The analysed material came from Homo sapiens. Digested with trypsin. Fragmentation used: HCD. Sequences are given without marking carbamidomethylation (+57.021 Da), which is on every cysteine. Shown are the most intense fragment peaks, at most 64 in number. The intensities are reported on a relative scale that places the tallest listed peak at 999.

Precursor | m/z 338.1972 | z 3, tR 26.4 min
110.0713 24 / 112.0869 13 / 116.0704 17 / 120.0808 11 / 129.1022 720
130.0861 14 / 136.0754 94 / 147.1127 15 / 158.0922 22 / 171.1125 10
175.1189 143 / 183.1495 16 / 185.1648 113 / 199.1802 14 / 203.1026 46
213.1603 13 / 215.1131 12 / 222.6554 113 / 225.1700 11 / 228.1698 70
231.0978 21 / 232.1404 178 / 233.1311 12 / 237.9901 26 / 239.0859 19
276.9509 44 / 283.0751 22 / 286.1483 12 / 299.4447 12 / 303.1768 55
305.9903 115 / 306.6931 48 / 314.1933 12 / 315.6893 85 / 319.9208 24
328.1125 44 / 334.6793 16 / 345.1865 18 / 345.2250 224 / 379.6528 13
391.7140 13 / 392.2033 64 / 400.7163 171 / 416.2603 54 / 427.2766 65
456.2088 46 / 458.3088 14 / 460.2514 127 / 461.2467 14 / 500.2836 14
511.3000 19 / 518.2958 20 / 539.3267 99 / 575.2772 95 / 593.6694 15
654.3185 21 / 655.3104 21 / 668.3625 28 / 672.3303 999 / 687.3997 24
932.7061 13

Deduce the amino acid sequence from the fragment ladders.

The 3+ precursor ion, m/z 338.1972, has neutral mass 1011.570 Da.

y series from the C-terminal end, starting value H2O + H+ (19.018):
y1 175.1189: +156.1011 = R
y2 232.1404: +57.0215 = G
y3 345.2250: +113.0846 = L/I
y4 460.2514: +115.0264 = D
y5 575.2772: +115.0258 = D
y6 672.3303: +97.0531 = P
The last y ion falls 340.25 short of MH+, which corresponds to an unread stretch

b ladder, read from the N-terminal end, beginning with a proton (1.007):
b2 213.1603: +212.1530 = a gap (could be L/I + V, in either order)
b ion 668.3625: +455.2022 = an unread stretch
From the final b ion to the whole peptide (MH+ minus water): 326.20 = an unread stretch

Between the cleavages of b 213.1603 and y 672.3303, by the precursor mass: 128.09 = K

These singly charged ions give only part of the sequence: [212.1530]KPDDLGR. Mass does not tell L from I, so L stands for either.

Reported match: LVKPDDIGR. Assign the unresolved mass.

212.1530: LV, 212.152 by calculation
The whole peptide comes to 1011.571 Da, against 1011.570 measured.

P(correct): 0.99
Fragment matches:
ion	m/z
y6	672.3303
y3	345.2250
y2	232.1404
y7++	400.7163
y1	175.1189
y4	460.2514
a2	185.1648
y5	575.2772
VK internal	228.1698
y7-NH3++	392.2033
KPDD internal	456.2088
PDD internal	328.1125
b6	668.3625
y1-NH3	158.0922
y6-NH3	655.3104
y6-H2O	654.3185
y7-H2O++	391.7140
b2	213.1603
immonium R-NH3	112.0869
y2-NH3	215.1131
IG internal	171.1125